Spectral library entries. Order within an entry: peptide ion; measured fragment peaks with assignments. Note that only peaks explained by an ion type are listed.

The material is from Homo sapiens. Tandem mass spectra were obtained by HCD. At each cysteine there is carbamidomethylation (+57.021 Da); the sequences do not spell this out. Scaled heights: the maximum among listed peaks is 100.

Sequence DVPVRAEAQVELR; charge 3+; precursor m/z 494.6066
112.087 : 4 <immonium R-NH3>
158.092 : 4 <y1-NH3>
169.133 : 10 <internal-VP-CO>
175.118 : 24 <y1>
187.107 : 100 <a2>
197.128 : 5 <internal-VP>
215.102 : 9 <b2>
271.174 : 2 <y2-NH3>
288.202 : 26 <y2>
353.228 : 4 <internal-PVR>
399.231 : 2 <y3-H2O>
417.244 : 13 <y3>
516.313 : 15 <y4>
527.786 : 3 <y9-NH3^2>
536.295 : 6 <y9^2>
553.308 : 7 <internal-PVRAE>
577.319 : 9 <y10-NH3^2>
585.831 : 8 <y10^2>
624.344 : 8 <internal-PVRAEA>
625.845 : 8 <y11-NH3^2>
627.344 : 5 <y5-NH3>
634.358 : 92 <y11^2>
644.374 : 3 <y5>
715.404 : 4 <y6>
915.482 : 5 <y8>
ID confidence: 0.99